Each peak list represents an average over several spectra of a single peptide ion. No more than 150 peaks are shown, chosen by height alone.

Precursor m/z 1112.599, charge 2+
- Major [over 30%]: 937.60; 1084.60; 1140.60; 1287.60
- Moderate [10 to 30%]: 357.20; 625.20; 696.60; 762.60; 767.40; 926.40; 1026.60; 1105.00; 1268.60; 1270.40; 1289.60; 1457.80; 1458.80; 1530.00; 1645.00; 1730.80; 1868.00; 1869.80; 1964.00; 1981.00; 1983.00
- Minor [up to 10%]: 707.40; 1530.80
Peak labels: 357.20: y3, 762.60: y6, 1026.60: y8, 1140.60: y9, 1287.60: y10, 1457.80: y12, 1730.80: y15, 767.40: b8, 937.60: b10, 1084.60: b11, 1868.00: b17, 1981.00: b18, 1964.00: b18-NH3, 1458.80: y12 isotope
Match: APIVISDAGIFNTYEYLLPK, probability 0.90
Modifications: none
Calculated monoisotopic mass: 2223.1827 Da
Matched intensity: 68%
Bonds covered: 8 of 19
Order not fixed by the main ion series: A1-I5, S6-A8, G9-I10, T13-Y14, E15-L17, P19-K20

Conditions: The sample comes from Danio rerio. MS/MS fragmentation: CID. The fragment scans are low resolution (about ±0.5 m/z).